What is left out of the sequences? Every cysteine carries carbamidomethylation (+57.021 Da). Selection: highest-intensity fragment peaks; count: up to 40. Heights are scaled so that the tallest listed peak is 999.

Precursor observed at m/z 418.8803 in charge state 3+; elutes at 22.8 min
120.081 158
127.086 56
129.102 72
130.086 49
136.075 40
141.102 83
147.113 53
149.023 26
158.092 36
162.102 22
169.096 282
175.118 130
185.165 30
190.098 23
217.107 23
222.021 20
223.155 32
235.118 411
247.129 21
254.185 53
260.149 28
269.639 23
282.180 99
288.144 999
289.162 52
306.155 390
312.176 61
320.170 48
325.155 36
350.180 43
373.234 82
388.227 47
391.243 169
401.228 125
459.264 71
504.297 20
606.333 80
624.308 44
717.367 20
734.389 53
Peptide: PANTHQFAVGGR
Chance of being right: 0.99
Modifications: none; Monoisotopic mass: 1253.6265 Da; Precursor error: -5.9 ppm; Matched intensity: 26%; Bond coverage: 7 of 11; Protein match: DDB1- and CUL4-associated factor 8 (Dcaf8, Q8N7N5); Protein positions: 335-346; Organism: Mus musculus; Precursor neutral mass: 1253.619 Da; Cleavage: one end was not made by the enzyme; Residues the ladder does not order: P1-A2, N3-H5
Fragment annotation: 120.081 (F immonium); 141.102 (a2); 158.092 (y1-17); 169.096 (b2); 175.118 (y1); 289.162 (y3); 325.155 (b6(2+)); 388.227 (y4); 459.264 (y5); 606.333 (y6); 717.367 (y7-17); 734.389 (y7)

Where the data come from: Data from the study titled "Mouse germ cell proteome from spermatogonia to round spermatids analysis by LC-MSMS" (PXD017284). Organism of origin: Mus musculus. Experimental condition: material: male germ cells; fraction: fraction 4. Digested with trypsin. Data were collected with HCD fragmentation on Q Exactive HF.